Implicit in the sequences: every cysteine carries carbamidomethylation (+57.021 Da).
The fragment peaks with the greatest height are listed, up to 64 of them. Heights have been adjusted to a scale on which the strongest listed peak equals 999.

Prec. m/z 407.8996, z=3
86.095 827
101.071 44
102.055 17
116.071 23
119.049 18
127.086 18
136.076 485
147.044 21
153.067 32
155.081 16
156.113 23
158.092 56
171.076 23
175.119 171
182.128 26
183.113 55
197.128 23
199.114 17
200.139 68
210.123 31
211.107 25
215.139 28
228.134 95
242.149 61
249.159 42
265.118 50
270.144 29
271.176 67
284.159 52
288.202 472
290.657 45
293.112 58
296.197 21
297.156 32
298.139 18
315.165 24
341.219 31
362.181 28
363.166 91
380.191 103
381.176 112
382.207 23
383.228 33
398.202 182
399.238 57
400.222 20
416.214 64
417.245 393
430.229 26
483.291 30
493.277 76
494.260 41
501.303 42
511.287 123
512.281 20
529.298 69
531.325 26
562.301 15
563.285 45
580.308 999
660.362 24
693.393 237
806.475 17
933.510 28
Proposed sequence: QVSTLLYELR
P(correct): 0.99
Could also be: none
PTMs: none
Formula: C55H92N14O17
Error: +0.4 ppm
Bonds covered: 8 of 9
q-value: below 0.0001
Protein match: acetyl-CoA C-acyltransferase (SMACR_03432, A0A8S8ZM99)
Taxon: Sordaria macrospora
Precursor neutral mass: 1220.677 Da
Fragment annotation: 86.095 Imm-L/I | 101.071 a_1 | 102.055 Imm-E | 136.076 Imm-Y | 158.092 y_1-NH3 | 175.119 y_1 | 197.128 TL-H2O internal | 200.139 a_2 | 210.123 b_2-H2O | 211.107 b_2-NH3 | 215.139 TL internal | 228.134 b_2 | 265.118 YE-CO internal | 271.176 y_2-NH3 | 288.202 y_2 | 290.657 y_4²⁺ | 293.112 YE internal | 297.156 b_3-H2O | 298.139 b_3-NH3 | 315.165 b_3 | 398.202 b_4-H2O | 399.238 y_3-H2O | 400.222 y_3-NH3 | 416.214 b_4 | 417.245 y_3 | 501.303 a_5 | 511.287 b_5-H2O | 529.298 b_5 | 562.301 y_4-H2O | 563.285 y_4-NH3 | 580.308 y_4 | 693.393 y_5 | 806.475 y_6

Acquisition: The sample analysed here came from Sordaria macrospora. Conditions of this sample: strain: R19027 (wild type); genotype: wild type; genome: PRJNA391581; material: mycelium; time: 7 days; medium: BMM liquid medium; method: trypsin digestion, pH 8. The sample was digested using trypsin.